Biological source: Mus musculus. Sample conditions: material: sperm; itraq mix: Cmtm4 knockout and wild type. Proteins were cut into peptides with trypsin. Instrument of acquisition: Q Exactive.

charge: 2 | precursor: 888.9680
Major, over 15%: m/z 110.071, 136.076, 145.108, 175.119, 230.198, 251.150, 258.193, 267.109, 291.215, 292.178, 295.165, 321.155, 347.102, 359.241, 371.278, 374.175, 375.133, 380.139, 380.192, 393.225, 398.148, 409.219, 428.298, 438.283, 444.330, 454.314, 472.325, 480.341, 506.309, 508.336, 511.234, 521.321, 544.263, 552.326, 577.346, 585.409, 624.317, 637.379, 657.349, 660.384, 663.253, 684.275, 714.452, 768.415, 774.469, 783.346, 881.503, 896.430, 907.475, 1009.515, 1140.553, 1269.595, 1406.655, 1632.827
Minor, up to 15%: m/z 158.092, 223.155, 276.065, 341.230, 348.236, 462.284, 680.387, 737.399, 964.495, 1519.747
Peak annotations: 175.119 [y1], 409.219 [y3], 684.275 [y5], 783.346 [y6], 896.430 [y7], 1009.515 [y8], 1140.553 [y9], 1269.595 [y10], 1406.655 [y11], 1519.747 [y12], 258.193 [b1], 371.278 [b2], 508.336 [b3], 637.379 [b4], 768.415 [b5], 881.503 [b6], 158.092 [y1-NH3], 321.155 [y2-NH3], 230.198 [a1], 480.341 [a3], 223.155 [internal-LH-CO], 251.150 [internal-LH], 267.109 [internal-HE], 276.065 [internal-C(+57.02)D], 347.102 [internal-C(+57.02)DA], 374.175 [internal-EMI], 375.133 [internal-VC(+57.02)D], 380.139 [internal-HEM-H2O], 380.192 [internal-LHE], 398.148 [internal-HEM], 511.234 [internal-LHEM], 110.071 [H immonium], 136.076 [Y immonium], 145.108 [whole tag]
Top hit: (+144.10)-LLHEMILVC(+57.02)DAYR
Conf.: confident
PTMs: an iTRAQ 4-plex tag on the N-terminus and carbamidomethylation on C9
Molecular formula: C76[13C]3H129N20[15N]O21S2
Matched intensity: 61%
Backbone bonds with an ion: 10 of 12
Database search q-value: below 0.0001
Measured neutral mass: 1775.921 Da
Residues the ladder does not order: C9-D10, A11-Y12